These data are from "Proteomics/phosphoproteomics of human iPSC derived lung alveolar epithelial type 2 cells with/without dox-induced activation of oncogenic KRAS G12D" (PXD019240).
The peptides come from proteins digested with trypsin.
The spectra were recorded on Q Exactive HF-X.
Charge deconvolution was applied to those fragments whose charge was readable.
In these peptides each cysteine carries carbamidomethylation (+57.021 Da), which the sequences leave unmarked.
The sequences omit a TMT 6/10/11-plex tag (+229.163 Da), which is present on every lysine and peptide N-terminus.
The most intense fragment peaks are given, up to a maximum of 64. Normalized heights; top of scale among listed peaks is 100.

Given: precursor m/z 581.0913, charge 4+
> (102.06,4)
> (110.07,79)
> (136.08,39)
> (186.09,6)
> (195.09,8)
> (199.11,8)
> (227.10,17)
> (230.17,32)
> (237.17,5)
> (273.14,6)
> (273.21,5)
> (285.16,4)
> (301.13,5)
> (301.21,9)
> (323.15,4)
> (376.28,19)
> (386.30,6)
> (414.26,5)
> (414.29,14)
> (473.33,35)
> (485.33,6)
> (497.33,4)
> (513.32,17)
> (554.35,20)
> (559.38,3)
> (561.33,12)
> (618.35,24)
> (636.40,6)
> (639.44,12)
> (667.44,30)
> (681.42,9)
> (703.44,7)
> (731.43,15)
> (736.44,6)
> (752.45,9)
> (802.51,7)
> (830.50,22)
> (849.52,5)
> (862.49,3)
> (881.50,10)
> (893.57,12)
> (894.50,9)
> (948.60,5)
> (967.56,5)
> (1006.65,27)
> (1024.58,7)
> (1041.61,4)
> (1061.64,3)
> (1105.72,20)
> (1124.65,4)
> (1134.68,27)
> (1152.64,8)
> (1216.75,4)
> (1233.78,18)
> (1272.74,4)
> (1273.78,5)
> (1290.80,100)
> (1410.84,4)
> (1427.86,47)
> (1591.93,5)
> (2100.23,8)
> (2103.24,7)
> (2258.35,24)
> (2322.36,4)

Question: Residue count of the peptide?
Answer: Residues: 14.

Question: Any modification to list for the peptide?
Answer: Yes, this peptide has oxidation on M3.

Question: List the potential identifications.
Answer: ALM(+15.99)GLYHGQVLCKK
Estimated probability: 99%
Alternatives: none

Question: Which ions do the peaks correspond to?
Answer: 110.07 -> Imm-H; 136.08 -> Imm-Y; 186.09 -> GQ internal; 195.09 -> HG internal; 230.17 -> intact tag; 273.14 -> YH-CO internal; 273.21 -> a1; 285.16 -> GQV internal; 301.13 -> YH internal; 301.21 -> b1; 323.15 -> HGQ internal; 376.28 -> y1; 386.30 -> a2; 414.29 -> b2; 497.33 -> b3-CH4SO; 554.35 -> b4-CH4SO; 561.33 -> b3; 618.35 -> b4; 667.44 -> b5-CH4SO; 703.44 -> a5; 731.43 -> b5; 830.50 -> b6-CH4SO; 893.57 -> y3; 894.50 -> b6; 967.56 -> b7-CH4SO; 1006.65 -> y4; 1024.58 -> b8-CH4SO; 1105.72 -> y5; 1152.64 -> b9-CH4SO; 1216.75 -> y6-NH3; 1233.78 -> y6; 1273.78 -> y7-NH3; 1290.80 -> y7; 1410.84 -> y8-NH3; 1427.86 -> y8

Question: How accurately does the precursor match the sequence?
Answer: Compared with the calculated m/z (581.0915), the error amounts to -0.3 ppm.

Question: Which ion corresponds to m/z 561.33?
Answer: It is b3 at m/z 561.33: the first 3 residues (ALM), charge 1+.